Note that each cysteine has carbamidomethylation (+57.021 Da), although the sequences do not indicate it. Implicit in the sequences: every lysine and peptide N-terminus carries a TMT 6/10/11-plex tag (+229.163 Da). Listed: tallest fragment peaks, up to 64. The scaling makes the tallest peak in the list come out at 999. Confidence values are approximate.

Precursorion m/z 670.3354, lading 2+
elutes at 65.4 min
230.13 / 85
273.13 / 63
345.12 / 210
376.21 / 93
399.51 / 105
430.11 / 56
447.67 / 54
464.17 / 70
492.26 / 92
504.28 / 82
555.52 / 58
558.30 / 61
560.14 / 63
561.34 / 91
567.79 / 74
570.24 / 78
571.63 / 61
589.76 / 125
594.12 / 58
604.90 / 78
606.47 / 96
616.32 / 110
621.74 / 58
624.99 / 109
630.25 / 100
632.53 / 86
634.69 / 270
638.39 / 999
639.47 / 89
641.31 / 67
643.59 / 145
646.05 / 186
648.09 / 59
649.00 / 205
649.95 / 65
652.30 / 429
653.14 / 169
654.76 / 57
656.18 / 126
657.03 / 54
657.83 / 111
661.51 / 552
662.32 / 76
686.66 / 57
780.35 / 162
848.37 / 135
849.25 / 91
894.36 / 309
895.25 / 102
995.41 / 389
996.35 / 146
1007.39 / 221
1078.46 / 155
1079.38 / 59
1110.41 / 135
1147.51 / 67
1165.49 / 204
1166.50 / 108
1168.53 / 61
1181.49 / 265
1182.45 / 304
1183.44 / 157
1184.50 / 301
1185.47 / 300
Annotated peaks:
mz,ion
661.51,precursor-H2O 2+
652.30,b3
995.41,y8
894.36,b5
1007.39,b6
345.12,b1
1165.49,b8
653.14,b3 iso1
780.35,b4
1078.46,b7
996.35,y8 iso1
848.37,y7
1166.50,b8 iso1
895.25,b5 iso1
492.26,b2
849.25,y7 iso1
464.17,a2
1147.51,b8-H2O
560.14,y5
1079.38,b7 iso1
Putative IDs:
1. DFCQNIASR [99%]
PTMs: only the fixed ones
Intensity explained: 39%
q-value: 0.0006
Organism: Mus musculus
Observed mass: 1338.656 Da

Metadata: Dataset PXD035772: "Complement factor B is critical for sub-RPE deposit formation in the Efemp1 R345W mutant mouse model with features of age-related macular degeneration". Organism(s): Mus musculus. Protein digestion was performed with trypsin. Recorded with CID fragmentation (instrument: Orbitrap Fusion Lumos). Fragment m/z values are accurate only to about 0.5.